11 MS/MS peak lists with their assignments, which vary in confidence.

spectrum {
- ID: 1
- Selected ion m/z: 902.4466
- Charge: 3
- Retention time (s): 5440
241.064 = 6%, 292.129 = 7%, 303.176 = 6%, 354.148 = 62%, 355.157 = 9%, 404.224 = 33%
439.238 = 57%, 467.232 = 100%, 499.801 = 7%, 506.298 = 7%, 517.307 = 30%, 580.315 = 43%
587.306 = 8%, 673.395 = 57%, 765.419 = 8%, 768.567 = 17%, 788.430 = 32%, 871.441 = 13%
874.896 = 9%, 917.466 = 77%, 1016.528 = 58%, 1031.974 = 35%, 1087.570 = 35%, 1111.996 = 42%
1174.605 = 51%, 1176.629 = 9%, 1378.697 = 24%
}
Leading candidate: C(pyrocam)PLLIQYVNNEGFSAVEDGVLTQR
Probability: 0.75
Explained peaks: 241.064 is b_2 | 292.129 is int. QY | 303.176 is y_2 | 354.148 is b_3 | 404.224 is y_3 | 439.238 is a_4 | 467.232 is b_4 | 517.307 is y_4 | 580.315 is b_5 | 673.395 is y_6 | 788.430 is y_7 | 871.441 is b_7 | 917.466 is y_8 | 1016.528 is y_9 | 1087.570 is y_10 | 1174.605 is y_11 | 1378.697 is y_13

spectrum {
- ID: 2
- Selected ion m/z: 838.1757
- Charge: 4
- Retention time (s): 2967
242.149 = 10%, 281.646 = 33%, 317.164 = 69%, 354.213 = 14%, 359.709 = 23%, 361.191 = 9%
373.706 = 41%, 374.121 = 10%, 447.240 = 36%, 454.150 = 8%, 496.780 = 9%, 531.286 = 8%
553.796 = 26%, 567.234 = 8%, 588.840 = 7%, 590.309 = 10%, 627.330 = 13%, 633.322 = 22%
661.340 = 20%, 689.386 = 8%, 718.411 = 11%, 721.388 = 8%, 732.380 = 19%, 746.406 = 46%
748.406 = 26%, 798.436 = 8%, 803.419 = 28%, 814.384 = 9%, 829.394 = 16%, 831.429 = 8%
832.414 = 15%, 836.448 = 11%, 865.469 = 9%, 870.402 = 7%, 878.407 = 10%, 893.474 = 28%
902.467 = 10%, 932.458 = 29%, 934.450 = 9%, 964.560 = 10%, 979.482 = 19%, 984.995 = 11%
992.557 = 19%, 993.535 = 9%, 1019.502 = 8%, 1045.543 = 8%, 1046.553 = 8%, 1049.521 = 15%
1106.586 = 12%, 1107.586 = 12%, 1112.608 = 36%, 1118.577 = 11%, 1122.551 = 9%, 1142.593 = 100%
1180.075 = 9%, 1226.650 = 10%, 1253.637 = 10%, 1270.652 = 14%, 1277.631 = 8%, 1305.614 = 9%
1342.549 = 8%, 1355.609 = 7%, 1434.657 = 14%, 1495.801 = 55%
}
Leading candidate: RPH(cam)NAIFVNFEDEEVPKQPLEAAAQTWR
Probability: 0.40
Other contenders: (cam)-RPHNAIFVNFEDEEVPKQPLEAAAQTWR (0.35)
Explained peaks under the best match: 281.646 is b_4^2+ | 317.164 is b_5^2+ | 354.213 is int. PKQ | 373.706 is b_6^2+ | 374.121 is int. EDE | 447.240 is b_7^2+ | 496.780 is b_8^2+ | 553.796 is b_9^2+ | 590.309 is y_4 | 627.330 is b_10^2+ | 633.322 is b_5 | 661.340 is y_5 | 718.411 is a_6 | 732.380 is y_6 | 746.406 is b_6 | 748.406 is y_13^2+ | 803.419 is y_7 | 878.407 is b_14^2+ | 893.474 is b_7 | 932.458 is y_8 | 1045.543 is y_9 | 1046.553 is y_9 13C | 1106.586 is b_9 | 1107.586 is b_9 13C | 1122.551 is y_19^2+ | 1142.593 is y_10 | 1270.652 is y_11 | 1495.801 is y_13

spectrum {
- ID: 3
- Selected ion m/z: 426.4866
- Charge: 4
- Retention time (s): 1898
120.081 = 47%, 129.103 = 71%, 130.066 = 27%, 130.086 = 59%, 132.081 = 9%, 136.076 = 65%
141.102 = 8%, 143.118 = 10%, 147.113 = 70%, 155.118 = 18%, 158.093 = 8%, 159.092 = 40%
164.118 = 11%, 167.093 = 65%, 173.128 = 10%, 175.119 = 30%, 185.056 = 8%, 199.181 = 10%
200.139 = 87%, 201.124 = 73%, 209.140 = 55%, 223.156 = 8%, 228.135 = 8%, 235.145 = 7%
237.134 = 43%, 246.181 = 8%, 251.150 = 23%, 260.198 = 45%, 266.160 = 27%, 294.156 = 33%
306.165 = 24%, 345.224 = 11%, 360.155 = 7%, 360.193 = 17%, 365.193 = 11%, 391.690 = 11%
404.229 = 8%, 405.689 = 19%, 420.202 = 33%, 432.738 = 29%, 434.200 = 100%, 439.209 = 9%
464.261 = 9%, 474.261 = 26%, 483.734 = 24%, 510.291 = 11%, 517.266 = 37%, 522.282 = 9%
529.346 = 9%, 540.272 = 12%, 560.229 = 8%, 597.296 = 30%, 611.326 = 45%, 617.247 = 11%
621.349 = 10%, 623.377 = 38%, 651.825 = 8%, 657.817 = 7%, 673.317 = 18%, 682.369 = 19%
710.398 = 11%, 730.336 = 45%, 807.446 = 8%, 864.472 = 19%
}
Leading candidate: (cam)-HVYC(cam)LHVINHILK
Probability: 0.50
Other contenders: H(cam)VYC(cam)LHVINHILK (0.15); HVYC(cam)LH(cam)VINHILK (0.05)
Explained peaks under the best match: 129.103 is y_1-18 | 130.086 is y_1-17 | 136.076 is immonium Y | 147.113 is y_1 | 167.093 is a_1 | 260.198 is y_2 | 266.160 is a_2 | 294.156 is b_2 | 365.193 is int. INH | 434.200 is b_6^2+ | 439.209 is b_3-18 | 464.261 is int. HVIN | 483.734 is b_7^2+ | 540.272 is b_8^2+ | 597.296 is b_9^2+ | 617.247 is b_4 | 730.336 is b_5

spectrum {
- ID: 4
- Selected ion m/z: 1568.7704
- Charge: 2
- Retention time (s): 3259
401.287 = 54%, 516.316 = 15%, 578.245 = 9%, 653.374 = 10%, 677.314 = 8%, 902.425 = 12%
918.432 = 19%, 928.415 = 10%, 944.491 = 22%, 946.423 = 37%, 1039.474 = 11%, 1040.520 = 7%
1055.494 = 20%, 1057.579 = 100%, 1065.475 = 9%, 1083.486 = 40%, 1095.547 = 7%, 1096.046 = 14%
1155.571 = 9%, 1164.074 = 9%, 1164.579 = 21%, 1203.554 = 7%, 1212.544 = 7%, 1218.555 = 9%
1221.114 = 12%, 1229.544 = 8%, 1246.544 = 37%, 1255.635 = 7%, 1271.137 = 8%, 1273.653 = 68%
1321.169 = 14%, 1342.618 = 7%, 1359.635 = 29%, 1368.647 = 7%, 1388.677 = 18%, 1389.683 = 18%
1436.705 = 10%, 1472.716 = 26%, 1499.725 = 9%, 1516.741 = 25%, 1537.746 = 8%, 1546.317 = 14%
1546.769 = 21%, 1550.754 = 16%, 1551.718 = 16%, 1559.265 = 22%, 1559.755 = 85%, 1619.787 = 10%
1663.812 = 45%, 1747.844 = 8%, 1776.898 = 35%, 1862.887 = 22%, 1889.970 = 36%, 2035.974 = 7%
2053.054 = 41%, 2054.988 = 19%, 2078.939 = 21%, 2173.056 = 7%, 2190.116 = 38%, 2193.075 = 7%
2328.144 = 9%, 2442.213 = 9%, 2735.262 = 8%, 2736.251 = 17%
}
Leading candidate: TYTETVNHHYLLFQDTDLGSFHDLLR picked at isotope +1
Probability: 0.99
Elemental formula: C142H207N37O44 | Cleavages seen: 16 of 25
Explained peaks: 401.287 is y_3 | 516.316 is y_4 | 578.245 is b_5-18 | 653.374 is y_5 | 677.314 is b_6-18 | 918.432 is a_8 | 928.415 is b_8-18 | 944.491 is y_8 | 946.423 is b_8 | 1055.494 is a_9 | 1057.579 is y_9 | 1065.475 is b_9-18 | 1083.486 is b_9 | 1095.547 is y_18^2+ | 1096.046 is y_18^2+ 13C | 1155.571 is y_10-17 | 1164.074 is y_19^2+ | 1164.579 is y_19^2+ 13C | 1218.555 is a_10 | 1221.114 is y_20^2+ | 1229.544 is b_10-17 | 1246.544 is b_10 | 1255.635 is y_11-18 | 1273.653 is y_11 | 1321.169 is y_22^2+ | 1342.618 is b_11-17 | 1359.635 is b_11 | 1388.677 is y_12 | 1389.683 is y_12 13C | 1472.716 is b_12 | 1499.725 is y_13-17 | 1516.741 is y_13 | 1559.265 is prec-18^2+ | 1559.755 is prec-17^2+ | 1619.787 is b_13 | 1663.812 is y_14 | 1747.844 is b_14 | 1776.898 is y_15 | 1862.887 is b_15 | 1889.970 is y_16 | 2035.974 is y_17-17 | 2053.054 is y_17 | 2078.939 is b_17 | 2173.056 is y_18-17 | 2190.116 is y_18 | 2735.262 is b_23 | 2736.251 is b_23 13C

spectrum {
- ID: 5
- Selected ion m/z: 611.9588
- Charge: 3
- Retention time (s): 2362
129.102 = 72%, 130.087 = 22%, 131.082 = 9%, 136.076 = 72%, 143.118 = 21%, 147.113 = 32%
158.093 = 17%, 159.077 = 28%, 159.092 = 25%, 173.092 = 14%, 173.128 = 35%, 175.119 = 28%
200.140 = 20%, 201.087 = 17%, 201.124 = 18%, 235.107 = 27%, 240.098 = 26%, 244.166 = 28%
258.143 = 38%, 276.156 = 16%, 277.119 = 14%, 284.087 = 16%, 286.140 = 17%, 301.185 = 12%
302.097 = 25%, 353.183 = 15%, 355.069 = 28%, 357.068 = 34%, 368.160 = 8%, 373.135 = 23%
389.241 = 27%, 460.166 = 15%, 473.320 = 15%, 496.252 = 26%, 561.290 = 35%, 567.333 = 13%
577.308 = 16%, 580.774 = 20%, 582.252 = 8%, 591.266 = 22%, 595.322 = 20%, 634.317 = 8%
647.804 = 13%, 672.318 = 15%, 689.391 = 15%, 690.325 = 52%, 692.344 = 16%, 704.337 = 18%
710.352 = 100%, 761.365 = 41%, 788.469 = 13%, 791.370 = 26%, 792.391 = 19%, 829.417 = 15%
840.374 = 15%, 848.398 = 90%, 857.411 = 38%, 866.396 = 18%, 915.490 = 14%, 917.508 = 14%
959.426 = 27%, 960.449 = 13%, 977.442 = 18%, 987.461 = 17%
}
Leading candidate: KFGYVDFESAED(cam)LEK
Probability: 0.70
Explained peaks: 129.102 is y_1-18 | 130.087 is y_1-17 | 131.082 is int. SA-28 | 136.076 is immonium Y | 147.113 is y_1 | 158.093 is b_3-18^2+ | 159.077 is int. SA | 173.092 is int. AE-28 | 201.087 is int. AE | 258.143 is y_2-18 | 276.156 is y_2 | 277.119 is int. FE | 284.087 is int. ED(cam)-18 | 286.140 is int. D(cam)L | 302.097 is int. ED(cam) | 368.160 is int. FGY | 373.135 is int. AED(cam) | 389.241 is y_3 | 460.166 is int. SAED(cam) | 496.252 is b_4 | 561.290 is y_4 | 577.308 is b_5-18 | 595.322 is b_5 | 672.318 is y_5-18 | 690.325 is y_5 | 692.344 is b_6-18 | 710.352 is b_6 | 761.365 is y_6 | 848.398 is y_7 | 857.411 is b_7 | 959.426 is y_8-18 | 977.442 is y_8

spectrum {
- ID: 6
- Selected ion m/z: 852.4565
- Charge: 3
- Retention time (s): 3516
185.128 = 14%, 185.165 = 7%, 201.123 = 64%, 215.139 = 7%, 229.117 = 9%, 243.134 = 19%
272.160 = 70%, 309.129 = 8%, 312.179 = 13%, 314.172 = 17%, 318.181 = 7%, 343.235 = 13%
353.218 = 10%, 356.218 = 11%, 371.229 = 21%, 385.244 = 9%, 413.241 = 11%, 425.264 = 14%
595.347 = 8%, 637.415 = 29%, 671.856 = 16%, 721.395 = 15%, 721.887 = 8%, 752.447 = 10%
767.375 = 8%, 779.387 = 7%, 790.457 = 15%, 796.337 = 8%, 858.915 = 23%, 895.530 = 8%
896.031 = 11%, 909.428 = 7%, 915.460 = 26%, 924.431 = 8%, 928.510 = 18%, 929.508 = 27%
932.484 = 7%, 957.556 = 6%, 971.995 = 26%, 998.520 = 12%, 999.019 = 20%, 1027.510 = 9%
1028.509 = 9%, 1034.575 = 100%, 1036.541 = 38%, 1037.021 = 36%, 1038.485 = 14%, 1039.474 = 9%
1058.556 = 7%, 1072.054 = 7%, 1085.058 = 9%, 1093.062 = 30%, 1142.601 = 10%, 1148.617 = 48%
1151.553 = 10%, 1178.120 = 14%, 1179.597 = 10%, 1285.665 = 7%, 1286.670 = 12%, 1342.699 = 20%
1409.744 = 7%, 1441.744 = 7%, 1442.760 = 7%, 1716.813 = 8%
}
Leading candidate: SIAVLELIC(cam)DVH(cam)NPGQDLVIHR
Probability: 0.90
Elemental formula: C111H183N33O34S | Cleavages seen: 14 of 21
Explained peaks: 185.128 is int. IA | 201.123 is b_2 | 215.139 is int. LE-28 | 229.117 is int. DL | 243.134 is int. LE | 272.160 is b_3 | 309.129 is int. H(cam)N | 312.179 is y_2 | 343.235 is a_4 | 353.218 is b_4-18 | 356.218 is int. LEL | 371.229 is b_4 | 413.241 is int. AVLE | 425.264 is y_3 | 595.347 is b_6-18 | 637.415 is y_5 | 671.856 is y_11^2+ | 721.395 is y_12^2+ | 752.447 is y_6 | 858.915 is y_14^2+ | 915.460 is y_15^2+ | 971.995 is y_16^2+ | 1027.510 is y_17-18^2+ | 1034.575 is y_9 | 1093.062 is y_18^2+ | 1142.601 is y_19^2+ | 1148.617 is y_10 | 1178.120 is y_20^2+ | 1342.699 is y_11 | 1716.813 is y_14

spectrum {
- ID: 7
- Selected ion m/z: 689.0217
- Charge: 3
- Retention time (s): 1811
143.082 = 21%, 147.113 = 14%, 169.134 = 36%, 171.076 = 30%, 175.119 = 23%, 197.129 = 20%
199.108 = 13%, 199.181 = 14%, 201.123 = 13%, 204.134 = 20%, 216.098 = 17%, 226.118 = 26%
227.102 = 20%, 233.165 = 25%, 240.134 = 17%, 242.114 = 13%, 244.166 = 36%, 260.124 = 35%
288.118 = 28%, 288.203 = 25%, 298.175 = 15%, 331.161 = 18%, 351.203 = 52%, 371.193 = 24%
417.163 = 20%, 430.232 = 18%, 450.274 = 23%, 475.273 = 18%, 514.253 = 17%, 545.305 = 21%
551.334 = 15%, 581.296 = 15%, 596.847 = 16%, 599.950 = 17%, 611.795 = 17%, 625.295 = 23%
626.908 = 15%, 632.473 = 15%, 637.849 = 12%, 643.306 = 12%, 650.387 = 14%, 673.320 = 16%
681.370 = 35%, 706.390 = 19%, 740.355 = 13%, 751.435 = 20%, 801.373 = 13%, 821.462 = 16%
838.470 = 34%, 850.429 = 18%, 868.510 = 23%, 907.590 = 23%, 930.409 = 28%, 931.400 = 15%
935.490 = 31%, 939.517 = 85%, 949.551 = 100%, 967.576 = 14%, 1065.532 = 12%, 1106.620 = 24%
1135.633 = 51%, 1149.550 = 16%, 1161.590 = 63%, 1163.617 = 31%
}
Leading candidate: (cam)-TEEKQQEPVTSTSLVFGK
Probability: 0.60
Other contenders: TE(cam)EKQQEPVTSTSLVFGK (0.10)
Explained peaks under the best match: 147.113 is y_1 | 204.134 is y_2 | 260.124 is a_2 | 288.118 is b_2 | 298.175 is int. PVT | 351.203 is y_3 | 417.163 is b_3 | 450.274 is y_4 | 650.387 is y_6 | 673.320 is b_5 | 751.435 is y_7 | 801.373 is b_6 | 838.470 is y_8 | 930.409 is b_7 | 939.517 is y_9 | 1135.633 is y_11

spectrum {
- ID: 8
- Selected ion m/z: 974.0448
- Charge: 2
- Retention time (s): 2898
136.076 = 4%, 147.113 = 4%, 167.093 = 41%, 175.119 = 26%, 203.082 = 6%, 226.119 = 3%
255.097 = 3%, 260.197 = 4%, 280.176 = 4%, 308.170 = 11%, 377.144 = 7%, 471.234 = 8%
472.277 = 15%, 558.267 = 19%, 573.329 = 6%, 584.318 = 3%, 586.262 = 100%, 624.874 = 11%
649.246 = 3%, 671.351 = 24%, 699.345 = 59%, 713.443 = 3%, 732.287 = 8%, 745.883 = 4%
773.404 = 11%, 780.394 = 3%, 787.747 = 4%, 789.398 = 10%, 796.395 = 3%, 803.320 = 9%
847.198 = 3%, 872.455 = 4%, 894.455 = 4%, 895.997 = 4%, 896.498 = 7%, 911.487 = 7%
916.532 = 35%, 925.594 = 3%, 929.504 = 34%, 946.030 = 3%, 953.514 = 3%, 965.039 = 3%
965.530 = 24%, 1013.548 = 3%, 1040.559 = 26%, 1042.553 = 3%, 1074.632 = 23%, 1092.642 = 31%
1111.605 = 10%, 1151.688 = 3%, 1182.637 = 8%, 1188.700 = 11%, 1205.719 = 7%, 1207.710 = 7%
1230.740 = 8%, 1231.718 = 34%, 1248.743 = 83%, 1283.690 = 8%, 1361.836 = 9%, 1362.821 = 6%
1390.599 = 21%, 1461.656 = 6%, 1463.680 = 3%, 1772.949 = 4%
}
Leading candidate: DYLH(cam)LPPEIVPATLRR
Probability: 0.35
Explained peaks: 136.076 is immonium Y | 175.119 is y_1 | 280.176 is int. LH(cam)-28 | 308.170 is int. LH(cam) | 471.234 is int. YLH(cam) | 558.267 is a_4 | 584.318 is int. YLH(cam)L | 586.262 is b_4 | 624.874 is y_11^2+ | 671.351 is a_5 | 699.345 is b_5 | 713.443 is y_6 | 796.395 is b_6 | 916.532 is y_15^2+ | 925.594 is y_8 | 965.039 is prec-18^2+ | 965.530 is prec-17^2+ | 1151.688 is y_10 | 1230.740 is y_11-18 | 1231.718 is y_11-17 | 1248.743 is y_11 | 1361.836 is y_12

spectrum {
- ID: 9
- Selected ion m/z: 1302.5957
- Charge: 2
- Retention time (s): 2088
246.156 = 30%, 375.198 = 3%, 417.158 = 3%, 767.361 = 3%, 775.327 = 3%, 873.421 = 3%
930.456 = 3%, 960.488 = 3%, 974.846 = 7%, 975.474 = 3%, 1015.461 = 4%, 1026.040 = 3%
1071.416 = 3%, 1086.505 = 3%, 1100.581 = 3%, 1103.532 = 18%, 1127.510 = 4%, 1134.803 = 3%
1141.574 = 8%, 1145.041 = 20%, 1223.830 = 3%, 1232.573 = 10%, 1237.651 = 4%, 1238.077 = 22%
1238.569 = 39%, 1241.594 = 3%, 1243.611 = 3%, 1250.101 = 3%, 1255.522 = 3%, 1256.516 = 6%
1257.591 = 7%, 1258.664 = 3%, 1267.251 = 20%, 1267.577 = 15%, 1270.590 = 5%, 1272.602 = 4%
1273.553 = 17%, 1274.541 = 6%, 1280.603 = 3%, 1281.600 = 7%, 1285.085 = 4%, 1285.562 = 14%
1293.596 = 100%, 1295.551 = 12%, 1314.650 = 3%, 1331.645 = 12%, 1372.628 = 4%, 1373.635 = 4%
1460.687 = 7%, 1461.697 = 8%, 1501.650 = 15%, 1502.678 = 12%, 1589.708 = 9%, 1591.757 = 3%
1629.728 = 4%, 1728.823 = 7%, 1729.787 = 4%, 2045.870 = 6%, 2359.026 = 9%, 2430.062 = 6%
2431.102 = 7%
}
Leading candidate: no peptide assigned

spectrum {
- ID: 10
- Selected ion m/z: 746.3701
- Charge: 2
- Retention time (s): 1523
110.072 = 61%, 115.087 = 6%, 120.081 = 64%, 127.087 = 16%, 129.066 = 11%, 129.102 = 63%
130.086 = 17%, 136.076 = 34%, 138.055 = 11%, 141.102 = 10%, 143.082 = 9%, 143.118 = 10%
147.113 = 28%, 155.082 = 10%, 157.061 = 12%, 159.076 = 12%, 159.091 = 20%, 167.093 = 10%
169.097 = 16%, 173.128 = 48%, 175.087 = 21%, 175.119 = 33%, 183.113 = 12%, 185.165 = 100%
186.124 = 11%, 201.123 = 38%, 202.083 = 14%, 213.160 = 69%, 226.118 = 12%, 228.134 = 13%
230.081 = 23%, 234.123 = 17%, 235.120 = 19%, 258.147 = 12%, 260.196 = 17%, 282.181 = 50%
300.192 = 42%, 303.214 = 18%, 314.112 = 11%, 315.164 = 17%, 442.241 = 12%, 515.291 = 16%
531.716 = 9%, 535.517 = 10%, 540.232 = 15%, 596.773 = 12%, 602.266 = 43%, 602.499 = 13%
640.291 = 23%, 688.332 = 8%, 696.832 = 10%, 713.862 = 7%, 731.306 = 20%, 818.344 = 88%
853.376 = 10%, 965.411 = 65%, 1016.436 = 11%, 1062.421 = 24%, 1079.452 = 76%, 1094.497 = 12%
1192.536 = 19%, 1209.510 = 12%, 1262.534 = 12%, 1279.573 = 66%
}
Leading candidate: VLSLNFSEC(cam)H(cam)TK
Probability: 0.75
Explained peaks: 110.072 is immonium H | 120.081 is immonium F | 129.102 is y_1-18 | 130.086 is y_1-17 | 147.113 is y_1 | 173.128 is int. LS-28 | 183.113 is int. LS-18 | 185.165 is a_2 | 201.123 is int. LS | 213.160 is b_2 | 228.134 is int. LN | 282.181 is b_3-18 | 300.192 is b_3 | 315.164 is int. SLN | 442.241 is y_3 | 531.716 is y_8-17^2+ | 540.232 is y_8^2+ | 596.773 is y_9^2+ | 602.266 is y_4 | 640.291 is y_10^2+ | 696.832 is y_11^2+ | 731.306 is y_5 | 818.344 is y_6 | 965.411 is y_7 | 1062.421 is y_8-17 | 1079.452 is y_8 | 1192.536 is y_9 | 1262.534 is y_10-17 | 1279.573 is y_10

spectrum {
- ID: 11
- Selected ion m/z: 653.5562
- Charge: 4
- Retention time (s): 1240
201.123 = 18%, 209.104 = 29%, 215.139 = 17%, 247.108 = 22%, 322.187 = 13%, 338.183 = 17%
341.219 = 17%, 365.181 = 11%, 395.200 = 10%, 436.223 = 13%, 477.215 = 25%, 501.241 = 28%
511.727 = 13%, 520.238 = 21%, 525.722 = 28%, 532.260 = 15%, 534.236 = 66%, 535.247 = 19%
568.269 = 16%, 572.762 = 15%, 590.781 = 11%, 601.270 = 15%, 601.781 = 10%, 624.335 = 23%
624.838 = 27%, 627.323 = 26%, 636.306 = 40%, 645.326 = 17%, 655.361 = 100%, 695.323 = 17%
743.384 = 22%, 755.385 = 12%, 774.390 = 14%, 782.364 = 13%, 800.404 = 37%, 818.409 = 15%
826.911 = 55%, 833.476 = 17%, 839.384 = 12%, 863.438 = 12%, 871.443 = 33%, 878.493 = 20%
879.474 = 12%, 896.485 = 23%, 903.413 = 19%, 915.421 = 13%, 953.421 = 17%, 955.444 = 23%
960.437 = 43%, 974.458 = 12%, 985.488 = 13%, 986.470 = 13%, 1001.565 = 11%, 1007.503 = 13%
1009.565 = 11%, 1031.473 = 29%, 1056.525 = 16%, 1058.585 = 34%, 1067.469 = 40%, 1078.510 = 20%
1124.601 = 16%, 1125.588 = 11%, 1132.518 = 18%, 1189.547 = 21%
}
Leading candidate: TGVHHYSGNNIELGTAC(cam)GK(glut)YYR
Probability: 0.90
Elemental formula: C113H167N33O37S | Cleavages seen: 16 of 21
Explained peaks: 338.183 is y_2 | 395.200 is b_4 | 477.215 is b_9^2+ | 501.241 is y_3 | 525.722 is b_10-17^2+ | 532.260 is b_5 | 534.236 is b_10^2+ | 590.781 is b_11^2+ | 695.323 is b_6 | 743.384 is y_4 | 782.364 is b_7 | 800.404 is y_5 | 839.384 is b_8 | 915.421 is y_15^2+ | 953.421 is b_9 | 960.437 is y_6 | 1031.473 is y_7 | 1067.469 is b_10 | 1132.518 is y_8 | 1189.547 is y_9

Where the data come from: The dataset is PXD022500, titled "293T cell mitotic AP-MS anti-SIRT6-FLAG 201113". organism=Homo sapiens. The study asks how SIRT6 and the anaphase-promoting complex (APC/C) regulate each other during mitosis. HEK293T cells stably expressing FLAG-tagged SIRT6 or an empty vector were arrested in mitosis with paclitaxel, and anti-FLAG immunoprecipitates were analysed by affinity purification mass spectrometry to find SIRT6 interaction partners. Sample conditions: strain: HEK293T; material: cells; treatment: paclitaxel (mitotic arrest); time: mitosis; medium: DMEM with 10% fetal bovine serum; extract: anti-FLAG immunoprecipitation, in-gel digest. Digestion protease: trypsin. Spectra from Q Exactive HF, fragmentation method HCD.